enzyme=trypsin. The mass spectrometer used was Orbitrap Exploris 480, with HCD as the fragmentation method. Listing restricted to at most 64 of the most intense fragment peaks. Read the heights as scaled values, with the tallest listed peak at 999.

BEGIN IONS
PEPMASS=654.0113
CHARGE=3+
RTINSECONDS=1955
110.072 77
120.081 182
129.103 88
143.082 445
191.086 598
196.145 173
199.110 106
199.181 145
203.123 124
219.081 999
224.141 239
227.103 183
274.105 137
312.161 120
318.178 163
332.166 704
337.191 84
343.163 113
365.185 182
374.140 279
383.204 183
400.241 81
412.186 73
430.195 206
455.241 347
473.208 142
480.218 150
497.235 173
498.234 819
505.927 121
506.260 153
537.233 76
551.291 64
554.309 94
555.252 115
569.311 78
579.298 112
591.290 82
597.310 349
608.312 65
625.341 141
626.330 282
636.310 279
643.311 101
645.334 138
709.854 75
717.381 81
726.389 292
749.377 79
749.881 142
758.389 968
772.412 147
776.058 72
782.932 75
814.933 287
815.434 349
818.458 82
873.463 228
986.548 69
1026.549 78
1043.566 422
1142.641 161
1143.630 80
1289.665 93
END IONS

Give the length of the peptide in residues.
Peptide length = 18 residues.

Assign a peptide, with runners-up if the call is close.
SMILPEM(ox)VGLTFAVHNGK (confidence 99%)

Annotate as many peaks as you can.
318.178 (y3); 455.241 (y4); 554.309 (y5); 625.341 (y6); 772.412 (y7); 873.463 (y8); 986.548 (y9); 1043.566 (y10); 1142.641 (y11); 1289.665 (y12); 645.334 (y12^2); 709.854 (y13^2); 758.389 (y14^2); 814.933 (y15^2); 219.081 (b2); 332.166 (b3); 129.103 (y1-18); 608.312 (y6-17); 1026.549 (y10-17); 726.389 (y14-64^2); 749.377 (y14-18^2); 749.881 (y14-17^2); 782.932 (y15-64^2); 191.086 (a2); 199.110 (int PE-28); 227.103 (int PE); 374.140 (int PEM(ox)); 473.208 (int PEM(ox)V); 643.311 (int PEM(ox)VGL); 110.072 (imm. H); 120.081 (imm. F); 815.434 (y15^2 isotope)

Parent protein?
Small ribosomal subunit protein uS19 (rpsS, A0A4P6I3I0, Solidesulfovibrio carbinolicus), residues 38 to 55.

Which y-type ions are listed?
y3, y4, y5, y6, y7, y8, y9, y10, y11, y12, y13, y14 and y15.